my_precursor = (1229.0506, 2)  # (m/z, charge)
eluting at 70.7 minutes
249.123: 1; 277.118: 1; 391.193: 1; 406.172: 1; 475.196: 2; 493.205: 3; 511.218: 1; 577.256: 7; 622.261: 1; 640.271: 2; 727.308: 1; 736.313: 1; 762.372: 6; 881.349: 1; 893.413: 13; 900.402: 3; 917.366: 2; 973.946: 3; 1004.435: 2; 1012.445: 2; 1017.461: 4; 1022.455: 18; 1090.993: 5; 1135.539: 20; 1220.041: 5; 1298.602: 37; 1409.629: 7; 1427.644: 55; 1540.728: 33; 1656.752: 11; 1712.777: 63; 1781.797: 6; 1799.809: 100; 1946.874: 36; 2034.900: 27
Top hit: EFFSFSGDIEYLEMK[+57.0215]GESER
Assignment confidence: 0.70
Runners-up: none in contention
Explained peaks:
249.123: 1 [a2]; 277.118: 1 [b2]; 391.193: 1 [y3]; 406.172: 1 [b3-H2O]; 475.196: 2 [?]; 493.205: 3 [b4-H2O]; 511.218: 1 [b4]; 577.256: 7 [y5]; 622.261: 1 [?]; 640.271: 2 [b5-H2O]; 727.308: 1 [b6-H2O]; 736.313: 1 [?]; 762.372: 6 [y6]; 881.349: 1 [?]; 893.413: 13 [y7]; 900.402: 3 [y15++]; 917.366: 2 [b8]; 973.946: 3 [y16++]; 1004.435: 2 [?]; 1012.445: 2 [b9-H2O]; 1017.461: 4 [y17++]; 1022.455: 18 [y8]; 1090.993: 5 [y18++]; 1135.539: 20 [y9]; 1220.041: 5 [precursor-H2O++]; 1298.602: 37 [y10]; 1409.629: 7 [y11-H2O]; 1427.644: 55 [y11]; 1540.728: 33 [y12]; 1656.752: 11 [?]; 1712.777: 63 [y14]; 1781.797: 6 [y15-H2O]; 1799.809: 100 [y15]; 1946.874: 36 [y16]; 2034.900: 27 [?]

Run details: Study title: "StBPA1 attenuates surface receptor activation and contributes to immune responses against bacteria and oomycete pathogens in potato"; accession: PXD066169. Organism(s): Solanum tuberosum. Recorded for this sample: material: recombinant protein (GST-StBPA) in vitro kinase reaction; treatment: MBP-StBAK1 kinase domain. The digesting enzyme was trypsin. The measurements were made on Q Exactive.